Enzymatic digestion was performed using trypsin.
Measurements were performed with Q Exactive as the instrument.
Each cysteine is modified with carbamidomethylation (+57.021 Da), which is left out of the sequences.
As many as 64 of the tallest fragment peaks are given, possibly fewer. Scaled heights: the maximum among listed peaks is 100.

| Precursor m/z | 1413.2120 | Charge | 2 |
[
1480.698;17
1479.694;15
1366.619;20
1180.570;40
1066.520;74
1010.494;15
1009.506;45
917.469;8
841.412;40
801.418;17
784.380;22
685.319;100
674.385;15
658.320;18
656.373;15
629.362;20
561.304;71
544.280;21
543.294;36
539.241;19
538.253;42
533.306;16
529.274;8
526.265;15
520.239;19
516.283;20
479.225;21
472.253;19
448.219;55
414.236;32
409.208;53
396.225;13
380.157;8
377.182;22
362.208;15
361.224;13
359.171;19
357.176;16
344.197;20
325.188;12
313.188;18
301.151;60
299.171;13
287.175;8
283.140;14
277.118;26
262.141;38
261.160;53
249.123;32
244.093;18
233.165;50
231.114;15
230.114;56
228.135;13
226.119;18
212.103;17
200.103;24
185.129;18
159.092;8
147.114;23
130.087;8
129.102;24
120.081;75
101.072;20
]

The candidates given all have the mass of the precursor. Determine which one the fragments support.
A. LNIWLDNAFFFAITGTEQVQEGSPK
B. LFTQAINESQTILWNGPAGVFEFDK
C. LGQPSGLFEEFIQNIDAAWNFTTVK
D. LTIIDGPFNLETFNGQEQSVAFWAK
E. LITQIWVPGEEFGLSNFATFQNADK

Option B. For the b and y ions, the match counts are 2 for A, 16 for B, 3 for C, 1 for D and 2 for E.

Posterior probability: 0.99
Annotation:
101.072: imm Q
120.081: imm F
129.102: y1-H2O
130.087: y1-NH3
147.114: y1
159.092: imm W
185.129: int AI
200.103: int QA
212.103: int TQ-H2O
226.119: int GPA
228.135: int IN
230.114: int TQ
231.114: int FT-H2O
233.165: a2
244.093: int NE
249.123: int FT
261.160: b2
262.141: y2
277.118: int FE
283.140: int GPAG
299.171: int AIN
301.151: int TQA
313.188: int QAI
325.188: int PAGV
344.197: b3-H2O
357.176: int INE
359.171: int FTQ-H2O
362.208: b3
377.182: int FTQ
409.208: y3
414.236: int TQAI
448.219: int FTQA
472.253: b4-H2O
520.239: y4-H2O
533.306: a5
538.253: y4
543.294: b5-H2O
544.280: b5-NH3
561.304: b5
656.373: b6-H2O
674.385: b6
685.319: y5
784.380: y6
841.412: y7
917.469: b8
1009.506: y9
1010.494: y18-H2O^2+
1066.520: y10
1180.570: y11
1366.619: y12